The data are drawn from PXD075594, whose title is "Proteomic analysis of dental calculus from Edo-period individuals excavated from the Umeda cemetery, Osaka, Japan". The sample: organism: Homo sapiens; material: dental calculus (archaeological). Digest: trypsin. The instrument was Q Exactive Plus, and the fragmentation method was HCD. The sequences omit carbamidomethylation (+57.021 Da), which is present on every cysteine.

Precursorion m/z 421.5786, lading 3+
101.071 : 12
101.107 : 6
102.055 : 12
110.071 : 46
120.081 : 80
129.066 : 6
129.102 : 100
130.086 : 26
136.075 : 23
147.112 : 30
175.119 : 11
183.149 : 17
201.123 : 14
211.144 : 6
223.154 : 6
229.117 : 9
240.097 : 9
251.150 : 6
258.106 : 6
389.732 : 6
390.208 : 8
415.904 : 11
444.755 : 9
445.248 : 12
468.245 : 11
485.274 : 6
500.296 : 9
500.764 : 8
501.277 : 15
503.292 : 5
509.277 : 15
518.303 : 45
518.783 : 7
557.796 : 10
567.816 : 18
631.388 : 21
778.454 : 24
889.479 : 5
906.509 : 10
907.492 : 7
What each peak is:
  101.071 imm(Q)
  101.107 a1
  102.055 imm(E)
  120.081 imm(F)
  129.102 y1-H2O
  130.086 y1-NH3
  147.112 y1
  201.123 int VE-CO
  211.144 b2-NH3
  229.117 int VE
  240.097 int EQ-H2O
  258.106 int EQ
  389.732 y7²⁺
  415.904 p-NH3³⁺
  444.755 y8-H2O²⁺
  445.248 y8-NH3²⁺
  468.245 b4-NH3
  485.274 b4
  500.296 y5-H2O
  501.277 y5-NH3
  509.277 y9-H2O²⁺
  518.303 y5
  567.816 y10²⁺
  631.388 y6
  778.454 y7
  889.479 y8-NH3
  906.509 y8
Call: KVEQFIARGSK, probability 0.99
Bonds covered: 6 of 10; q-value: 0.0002